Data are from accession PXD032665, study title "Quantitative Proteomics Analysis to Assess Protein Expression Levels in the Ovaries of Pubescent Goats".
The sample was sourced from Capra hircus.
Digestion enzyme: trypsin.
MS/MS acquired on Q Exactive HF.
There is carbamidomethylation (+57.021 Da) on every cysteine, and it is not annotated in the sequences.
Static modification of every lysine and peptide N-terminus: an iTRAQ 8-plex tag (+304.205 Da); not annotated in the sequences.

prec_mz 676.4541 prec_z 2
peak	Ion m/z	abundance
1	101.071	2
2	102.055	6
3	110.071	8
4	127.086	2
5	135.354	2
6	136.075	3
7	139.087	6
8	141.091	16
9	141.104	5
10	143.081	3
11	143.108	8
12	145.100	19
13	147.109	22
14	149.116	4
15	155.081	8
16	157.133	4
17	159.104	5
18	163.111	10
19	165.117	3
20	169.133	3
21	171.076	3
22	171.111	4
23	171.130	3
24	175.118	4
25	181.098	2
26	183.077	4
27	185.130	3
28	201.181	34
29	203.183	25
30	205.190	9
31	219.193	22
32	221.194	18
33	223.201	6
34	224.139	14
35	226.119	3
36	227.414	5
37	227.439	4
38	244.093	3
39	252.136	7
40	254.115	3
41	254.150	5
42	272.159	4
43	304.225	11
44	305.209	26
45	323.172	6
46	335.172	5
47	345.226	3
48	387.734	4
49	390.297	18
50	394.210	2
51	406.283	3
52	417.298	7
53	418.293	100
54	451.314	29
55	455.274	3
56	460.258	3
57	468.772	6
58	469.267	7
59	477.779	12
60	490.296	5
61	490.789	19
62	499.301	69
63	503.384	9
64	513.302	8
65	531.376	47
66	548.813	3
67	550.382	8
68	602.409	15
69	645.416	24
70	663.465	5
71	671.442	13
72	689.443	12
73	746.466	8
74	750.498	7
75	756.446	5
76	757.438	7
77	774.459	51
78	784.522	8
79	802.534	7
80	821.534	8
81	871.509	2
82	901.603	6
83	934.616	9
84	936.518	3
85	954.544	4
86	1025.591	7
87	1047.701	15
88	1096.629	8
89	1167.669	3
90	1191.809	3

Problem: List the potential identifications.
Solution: LLASLVK
ID confidence: secure

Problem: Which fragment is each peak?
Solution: 418.29 -> b1 | 531.38 -> b2 | 451.31 -> y1 | 305.21 -> intact tag | 390.30 -> a1 | 602.41 -> b3 | 689.44 -> b4 | 934.62 -> y6 | 503.38 -> a2 | 550.38 -> y2 | 821.53 -> y5 | 784.52 -> b5-H2O | 802.53 -> b5 | 750.50 -> y4 | 901.60 -> b6 | 254.15 -> LAS-H2O internal | 663.47 -> y3 | 272.16 -> LAS internal

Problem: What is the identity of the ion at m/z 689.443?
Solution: m/z 689.443 represents b4, namely the first 4 residues (LLAS), charge 1+.

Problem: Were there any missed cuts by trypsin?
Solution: No.

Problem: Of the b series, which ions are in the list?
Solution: b1, b2, b3, b4, b5 and b6.